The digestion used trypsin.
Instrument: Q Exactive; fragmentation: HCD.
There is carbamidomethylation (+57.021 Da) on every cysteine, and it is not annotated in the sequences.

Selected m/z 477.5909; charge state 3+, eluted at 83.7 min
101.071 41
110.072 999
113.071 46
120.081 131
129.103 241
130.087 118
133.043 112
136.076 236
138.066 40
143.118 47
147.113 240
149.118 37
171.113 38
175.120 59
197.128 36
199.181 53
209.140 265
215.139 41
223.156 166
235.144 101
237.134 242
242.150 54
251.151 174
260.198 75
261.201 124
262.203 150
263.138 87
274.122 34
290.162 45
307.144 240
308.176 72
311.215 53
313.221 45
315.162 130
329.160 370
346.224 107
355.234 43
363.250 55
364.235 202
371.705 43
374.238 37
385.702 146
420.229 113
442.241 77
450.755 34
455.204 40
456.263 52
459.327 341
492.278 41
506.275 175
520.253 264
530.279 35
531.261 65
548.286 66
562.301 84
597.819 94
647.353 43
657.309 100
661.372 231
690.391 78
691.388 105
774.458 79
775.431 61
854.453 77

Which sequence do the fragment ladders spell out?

Since the precursor at m/z 477.5909 has charge 3+, its neutral mass is 1429.751 Da.

y ladder, read from the C-terminal end, beginning with water plus a proton (19.018):
y1 147.113: +128.095 = K
y2 307.144: +160.031 = C(+57.02)
y3 420.229: +113.085 = L/I
y4 548.286: +128.057 = Q
y5 661.372: +113.086 = L/I
y6 774.458: +113.086 = L/I
MH+ exceeds the last y ion by 656.30, corresponding to unidentified residues

We read the b series from the N-terminus, starting from a proton (1.007):
b2 237.134: +236.127 = possibly H + V
b3 308.176: +71.042 = A
b5 520.253: +212.077 = possibly D + P
b6 657.309: +137.056 = H

Reading, N- to C-terminus: (236.127 Da)A(212.077 Da)HLLQLCK (unresolved stretches are given as masses). L = Leu or Ile.

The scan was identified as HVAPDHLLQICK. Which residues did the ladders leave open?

The gap of 236.127 is HV, calculated 236.127.
The gap of 212.077 is PD, calculated 212.080.
Whole peptide: calculated 1429.750 Da, measured 1429.751.

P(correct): 99%
What each peak is: 147.11 y1, 307.14 y2, 420.23 y3, 548.29 y4, 661.37 y5, 774.46 y6, 456.26 y7(2+), 562.30 y9(2+), 597.82 y10(2+), 647.35 y11(2+), 237.13 b2, 308.18 b3, 520.25 b5, 657.31 b6, 329.16 b6(2+), 385.70 b7(2+), 442.24 b8(2+), 506.28 b9(2+), 129.10 y1-H2O, 130.09 y1-NH3, 530.28 y4-H2O, 531.26 y4-NH3, 290.16 b3-H2O, 209.14 a2, 143.12 int(VA-CO), 171.11 int(VA), 223.16 int(HL-CO), 242.15 int(LQ), 251.15 int(HL), 274.12 int(IC), 355.23 int(LLQ), 364.24 int(HLL), 101.07 imm Q, 110.07 imm H, 133.04 imm C(cam)